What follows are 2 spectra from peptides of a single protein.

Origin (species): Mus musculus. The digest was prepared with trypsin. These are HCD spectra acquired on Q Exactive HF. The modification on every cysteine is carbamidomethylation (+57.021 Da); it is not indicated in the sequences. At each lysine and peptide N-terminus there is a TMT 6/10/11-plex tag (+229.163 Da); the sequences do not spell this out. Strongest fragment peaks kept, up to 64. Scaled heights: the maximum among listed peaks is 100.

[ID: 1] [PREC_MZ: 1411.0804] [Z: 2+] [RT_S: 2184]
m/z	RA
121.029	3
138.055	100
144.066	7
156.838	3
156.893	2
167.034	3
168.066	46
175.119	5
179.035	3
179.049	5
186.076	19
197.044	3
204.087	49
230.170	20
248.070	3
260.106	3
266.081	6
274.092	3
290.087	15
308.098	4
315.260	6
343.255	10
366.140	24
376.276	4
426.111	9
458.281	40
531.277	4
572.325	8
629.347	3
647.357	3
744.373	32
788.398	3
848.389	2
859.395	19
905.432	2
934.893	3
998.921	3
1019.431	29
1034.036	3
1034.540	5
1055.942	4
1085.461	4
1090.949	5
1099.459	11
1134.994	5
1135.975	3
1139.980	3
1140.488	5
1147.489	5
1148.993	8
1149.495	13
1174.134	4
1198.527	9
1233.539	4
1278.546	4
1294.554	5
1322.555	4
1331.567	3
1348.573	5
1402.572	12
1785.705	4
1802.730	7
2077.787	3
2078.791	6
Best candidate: LDNGDCDQFCREEQNSVVCSC 0.99
Ion assignments:
b2: 458.28
b5: 744.37
b7: 1019.43
cleaved tag: 230.17
b17²⁺ M+1: 1149.50
precursor-NH3²⁺: 1402.57
b16²⁺: 1099.46
b1: 343.26
y3: 426.11
b18²⁺: 1198.53
b17²⁺: 1148.99
b3: 572.33
y14: 1802.73
y2: 266.08
y16 M+1: 2078.79
a1: 315.26
b8: 1147.49
b17-NH3²⁺: 1140.49
y1: 179.05
b9: 1294.55
b16-NH3²⁺: 1090.95
b15²⁺: 1055.94
b19²⁺: 1278.55
y14-NH3: 1785.71
y2-H2O: 248.07
b4: 629.35
b13²⁺: 934.89
y16: 2077.79
b17-H2O²⁺: 1139.98
b14²⁺: 998.92

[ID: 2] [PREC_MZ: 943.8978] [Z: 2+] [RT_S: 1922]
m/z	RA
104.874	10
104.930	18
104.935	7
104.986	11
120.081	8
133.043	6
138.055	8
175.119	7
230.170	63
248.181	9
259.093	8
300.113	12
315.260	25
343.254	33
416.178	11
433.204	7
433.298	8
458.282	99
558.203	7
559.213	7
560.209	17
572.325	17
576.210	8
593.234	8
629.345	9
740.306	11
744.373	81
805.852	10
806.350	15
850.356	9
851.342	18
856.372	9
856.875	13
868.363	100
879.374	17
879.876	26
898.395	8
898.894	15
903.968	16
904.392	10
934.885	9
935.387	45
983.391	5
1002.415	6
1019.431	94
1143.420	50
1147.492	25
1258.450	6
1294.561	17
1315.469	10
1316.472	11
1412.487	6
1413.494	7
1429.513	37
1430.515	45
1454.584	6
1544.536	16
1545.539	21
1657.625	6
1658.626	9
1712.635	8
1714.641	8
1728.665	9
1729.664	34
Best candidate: LDNGDCDQFCREE 0.99
Ion assignments:
y6: 868.36
b2: 458.28
b7: 1019.43
b5: 744.37
cleaved tag: 230.17
y8: 1143.42
precursor-NH3²⁺: 935.39
y11 M+1: 1430.52
y11: 1429.51
b1: 343.25
b8: 1147.49
a1: 315.26
y12 M+1: 1545.54
y6-NH3: 851.34
b9: 1294.56
b3: 572.33
y12: 1544.54
b11²⁺ M+1: 806.35
y5: 740.31
y10 M+1: 1316.47
y3-NH3: 416.18
b11²⁺: 805.85
y10: 1315.47
y6-H2O: 850.36
precursor-H2O²⁺: 934.89
b4: 629.35
imm. F: 120.08
y4: 593.23
y4-NH3: 576.21
y2-H2O: 259.09
y3: 433.20
y11-NH3 M+1: 1413.49
b7-NH3: 1002.42
imm. C(cam): 133.04
b10: 1454.58
y11-NH3: 1412.49
y9: 1258.45
y7: 983.39

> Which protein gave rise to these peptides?
Coagulation factor X (F10, O88947).

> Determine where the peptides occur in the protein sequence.
LDNGDCDQFCREE (131-143), LDNGDCDQFCREEQNSVVCSC (131-151).

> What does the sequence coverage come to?
Sequence coverage: 21/481 residues, 4%.